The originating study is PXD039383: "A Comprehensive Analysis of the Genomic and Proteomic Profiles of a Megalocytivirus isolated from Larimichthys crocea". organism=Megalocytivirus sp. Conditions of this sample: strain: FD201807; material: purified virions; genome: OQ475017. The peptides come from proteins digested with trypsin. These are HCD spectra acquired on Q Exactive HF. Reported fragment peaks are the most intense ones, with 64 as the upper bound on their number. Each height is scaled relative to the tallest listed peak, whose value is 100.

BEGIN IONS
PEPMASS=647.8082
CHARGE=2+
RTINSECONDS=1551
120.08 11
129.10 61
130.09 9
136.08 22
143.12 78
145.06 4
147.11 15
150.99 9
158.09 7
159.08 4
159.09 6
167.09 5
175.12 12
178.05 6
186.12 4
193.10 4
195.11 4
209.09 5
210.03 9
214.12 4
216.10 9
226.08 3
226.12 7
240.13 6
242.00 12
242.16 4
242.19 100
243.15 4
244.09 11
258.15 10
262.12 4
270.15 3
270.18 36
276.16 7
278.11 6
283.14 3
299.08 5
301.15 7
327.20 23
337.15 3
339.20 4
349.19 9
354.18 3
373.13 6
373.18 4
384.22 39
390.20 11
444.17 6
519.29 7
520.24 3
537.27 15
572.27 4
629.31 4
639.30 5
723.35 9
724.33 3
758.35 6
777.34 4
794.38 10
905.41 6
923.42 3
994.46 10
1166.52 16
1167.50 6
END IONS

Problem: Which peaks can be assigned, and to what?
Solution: 147.11 is y1+ +K | 276.16 is y2+ +E | 390.20 is y3+ +N | 537.27 is y4+ +F | 723.35 is y5+ +W | 794.38 is y6+ +A | 923.42 is y7+ +E | 994.46 is y8+ +A | 1166.52 is y9+ +D[+57.0215] | 301.15 is b2+ +KD[+57.0215] | 572.27 is b5+ +AEA | 758.35 is b6+ +W | 905.41 is b7+ +F | 129.10 is y1-H2O+ | 130.09 is y1-NH3+ | 258.15 is y2-H2O+ | 520.24 is y4-NH3+ | 283.14 is b2-H2O+ | 354.18 is b3-H2O+ | 639.30 is precursor-NH3++ | 373.13 is int. D[+57.0215]AE | 444.17 is int. D[+57.0215]AEA | 120.08 is imm. F | 159.09 is imm. W

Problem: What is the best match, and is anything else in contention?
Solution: KD[+57.0215]AEAWFNEK (fairly high)